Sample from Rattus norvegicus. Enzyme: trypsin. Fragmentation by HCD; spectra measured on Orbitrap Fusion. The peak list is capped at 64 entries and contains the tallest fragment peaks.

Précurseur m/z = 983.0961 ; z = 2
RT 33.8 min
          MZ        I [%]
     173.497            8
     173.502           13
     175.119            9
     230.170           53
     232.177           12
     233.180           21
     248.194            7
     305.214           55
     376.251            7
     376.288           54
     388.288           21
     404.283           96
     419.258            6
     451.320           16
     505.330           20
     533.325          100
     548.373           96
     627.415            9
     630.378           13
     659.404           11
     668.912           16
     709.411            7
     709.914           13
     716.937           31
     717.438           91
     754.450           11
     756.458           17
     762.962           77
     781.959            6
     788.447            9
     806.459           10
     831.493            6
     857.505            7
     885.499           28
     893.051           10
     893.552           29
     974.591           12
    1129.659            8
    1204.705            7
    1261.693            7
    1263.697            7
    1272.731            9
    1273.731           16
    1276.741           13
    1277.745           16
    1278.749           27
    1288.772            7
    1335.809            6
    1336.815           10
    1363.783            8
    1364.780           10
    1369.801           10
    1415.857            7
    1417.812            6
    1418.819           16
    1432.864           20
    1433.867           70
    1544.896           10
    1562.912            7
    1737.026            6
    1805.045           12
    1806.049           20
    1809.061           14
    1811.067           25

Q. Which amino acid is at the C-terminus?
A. K = lysine.

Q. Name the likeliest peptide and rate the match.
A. (tmtpro)-VEPPK(tmtpro)EEPK(tmtpro)
How sure: very strong

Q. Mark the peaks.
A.
451.320 → y_1
548.373 → y_2
806.459 → y_4
1335.809 → y_6
1432.864 → y_7
716.937 → y_7++
404.283 → b_1
533.325 → b_2
630.378 → b_3
1288.772 → b_6
1417.812 → b_7
709.411 → b_7++
659.404 → y_3-H2O
788.447 → y_4-H2O
376.288 → a_1
505.330 → a_2
974.591 → parent-NH3++
627.415 → PPK(tmtpro) internal
756.458 → EPPK(tmtpro) internal
885.499 → PPK(tmtpro)EE internal
305.214 → cleaved tag
1336.815 → y_6 M+1

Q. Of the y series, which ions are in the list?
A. y1, y2, y4, y6 and y7.

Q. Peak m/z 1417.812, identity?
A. The ion b_7 accounts for m/z 1417.812: the first 7 residues (VEPPKEE), charge 1+.